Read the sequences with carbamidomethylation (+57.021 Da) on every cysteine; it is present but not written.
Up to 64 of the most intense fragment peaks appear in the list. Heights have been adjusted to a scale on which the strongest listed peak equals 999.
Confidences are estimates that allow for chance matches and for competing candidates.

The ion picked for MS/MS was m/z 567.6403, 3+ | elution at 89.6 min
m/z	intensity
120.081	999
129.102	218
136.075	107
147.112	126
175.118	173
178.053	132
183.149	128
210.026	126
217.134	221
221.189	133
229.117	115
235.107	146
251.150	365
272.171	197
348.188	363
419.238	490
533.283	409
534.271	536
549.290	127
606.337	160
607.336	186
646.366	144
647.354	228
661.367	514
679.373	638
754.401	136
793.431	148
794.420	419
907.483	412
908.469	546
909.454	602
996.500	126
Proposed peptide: HLIDSLIDFLN(+0.98)FPR
Posterior probability: 0.80
Runners-up: HLIDSLIDFLNFPR at M+1, probability 0.10
The extra dalton could be deamidation or an isotope peak.
Species: Homo sapiens
Observed mass: 1699.899 Da
Labelled peaks (first sequence):
120.081	999	Imm-F
129.102	218	?
136.075	107	?
147.112	126	?
175.118	173	y(1)+
178.053	132	?
183.149	128	?
210.026	126	?
217.134	221	?
221.189	133	?
229.117	115	internal ID
235.107	146	?
251.150	365	b(2)+
272.171	197	y(2)+
348.188	363	?
419.238	490	y(3)+
533.283	409	?
534.271	536	y(4)+
549.290	127	?
606.337	160	?
607.336	186	?
646.366	144	?
647.354	228	y(5)+
661.367	514	b(6)-H2O+
679.373	638	b(6)+
754.401	136	?
793.431	148	?
794.420	419	y(6)+
907.483	412	b(8)+
908.469	546	?
909.454	602	y(7)+
996.500	126	?

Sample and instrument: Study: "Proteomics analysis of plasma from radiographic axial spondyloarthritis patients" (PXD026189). Taxon: Homo sapiens. Sample conditions: material: depleted plasma; treatment: adalimumab; clinical group: axial spondyloarthritis, responder. The protein sample was treated with trypsin for digestion. Data were collected on Q Exactive HF.